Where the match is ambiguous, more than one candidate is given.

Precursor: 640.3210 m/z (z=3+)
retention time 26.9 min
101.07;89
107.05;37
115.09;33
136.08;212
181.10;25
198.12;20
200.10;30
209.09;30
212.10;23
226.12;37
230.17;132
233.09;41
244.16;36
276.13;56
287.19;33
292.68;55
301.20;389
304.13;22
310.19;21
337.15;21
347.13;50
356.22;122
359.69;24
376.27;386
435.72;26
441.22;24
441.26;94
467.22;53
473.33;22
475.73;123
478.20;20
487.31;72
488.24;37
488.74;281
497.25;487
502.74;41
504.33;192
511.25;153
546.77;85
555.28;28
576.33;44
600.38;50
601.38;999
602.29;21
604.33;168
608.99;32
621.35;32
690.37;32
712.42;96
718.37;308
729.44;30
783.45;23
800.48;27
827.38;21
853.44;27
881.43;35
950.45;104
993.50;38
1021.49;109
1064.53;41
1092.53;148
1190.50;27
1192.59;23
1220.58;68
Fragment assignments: 376.27 y1, 504.33 y2, 601.38 y3, 301.20 y3²⁺, 729.44 y4, 800.48 y5, 287.19 b1, 441.26 b3, 604.33 b4, 718.37 b5, 881.43 b6, 1190.50 b9, 487.31 y2-NH3, 244.16 y2-NH3²⁺, 292.68 y3-NH3²⁺, 712.42 y4-NH3, 783.45 y5-NH3, 511.25 y7-NH3²⁺, 950.45 b7-H3PO4, 1021.49 b8-H3PO4, 1092.53 b9-H3PO4, 1220.58 b10-H3PO4, 576.33 a4, 690.37 a5, 853.44 a6, 198.12 int QP-CO, 200.10 int AQ, 226.12 int QP, 101.07 Q immonium, 136.08 Y immonium, 230.17 whole tag
Call: [TMT6plex]-GPGYNYS[Phospho]AAQPQK[TMT6plex]
Confidence: 99%
Mods: a TMT 6/10/11-plex tag on the N-terminus, phosphorylation on S7 and a TMT 6/10/11-plex tag on K13
Calculated monoisotopic mass: 1917.9392 Da
Error: +1.0 ppm
Explained intensity: 68%
Cleavages seen: 10 of 12
Protein's organism: Danio rerio
Order not shown by the fragments: P2-G3, S7-A8

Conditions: The sample originates from Danio rerio. Sample conditions: material: liver; extract: IMAC phosphopeptide enrichment; tmt mix: wild type and elovl6 knockout livers. Digest: trypsin. Fragmentation was carried out by HCD, with Q Exactive Plus as the instrument.